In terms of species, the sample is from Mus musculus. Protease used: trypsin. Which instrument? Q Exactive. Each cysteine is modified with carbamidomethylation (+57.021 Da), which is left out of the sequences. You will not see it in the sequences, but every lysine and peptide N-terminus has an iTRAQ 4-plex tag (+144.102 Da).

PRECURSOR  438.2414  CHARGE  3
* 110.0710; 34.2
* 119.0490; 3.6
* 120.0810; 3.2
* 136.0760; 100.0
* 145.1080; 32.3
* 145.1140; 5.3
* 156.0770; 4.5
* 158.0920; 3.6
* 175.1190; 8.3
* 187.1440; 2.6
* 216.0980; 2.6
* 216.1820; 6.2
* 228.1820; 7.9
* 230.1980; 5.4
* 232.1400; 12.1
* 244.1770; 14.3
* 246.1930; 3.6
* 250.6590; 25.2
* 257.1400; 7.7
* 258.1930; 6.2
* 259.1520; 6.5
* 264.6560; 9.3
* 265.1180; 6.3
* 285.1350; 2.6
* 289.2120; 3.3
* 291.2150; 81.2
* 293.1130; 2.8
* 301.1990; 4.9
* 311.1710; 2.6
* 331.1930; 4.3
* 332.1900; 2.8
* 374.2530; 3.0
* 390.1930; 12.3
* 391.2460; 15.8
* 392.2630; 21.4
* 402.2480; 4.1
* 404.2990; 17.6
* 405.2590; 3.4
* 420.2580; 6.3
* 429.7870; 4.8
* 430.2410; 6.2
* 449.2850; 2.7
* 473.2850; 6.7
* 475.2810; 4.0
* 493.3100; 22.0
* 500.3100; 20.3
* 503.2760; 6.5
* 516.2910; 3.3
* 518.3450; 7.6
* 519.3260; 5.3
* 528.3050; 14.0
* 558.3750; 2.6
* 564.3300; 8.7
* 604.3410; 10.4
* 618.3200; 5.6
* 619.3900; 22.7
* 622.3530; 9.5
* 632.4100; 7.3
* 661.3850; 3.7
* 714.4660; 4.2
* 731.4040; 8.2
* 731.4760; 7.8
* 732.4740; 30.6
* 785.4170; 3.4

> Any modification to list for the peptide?
Modifications to report: none.

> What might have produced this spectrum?
VFHYETTK, probability 99%

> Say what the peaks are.
291.2150 = y(1), 392.2630 = y(2), 493.3100 = y(3), 622.3530 = y(4), 785.4170 = y(5), 244.1770 = b(1), 391.2460 = b(2), 528.3050 = b(3), 264.6560 = b(3)++, 374.2530 = y(2)-H2O, 604.3410 = y(4)-H2O, 216.1820 = a(1), 500.3100 = a(3), 257.1400 = internal-FH-CO, 265.1180 = internal-YE-CO, 285.1350 = internal-FH, 293.1130 = internal-YE, 110.0710 = Imm-H, 120.0810 = Imm-F, 136.0760 = Imm-Y, 145.1080 = intact tag

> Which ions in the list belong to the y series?
y1, y2, y3, y4 and y5.

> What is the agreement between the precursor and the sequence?
With a calculated m/z of 438.2428, the error comes to -3.3 ppm.

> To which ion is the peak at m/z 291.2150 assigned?
The peak at m/z 291.2150 belongs to y(1), i.e. the last residue (K), charge 1+.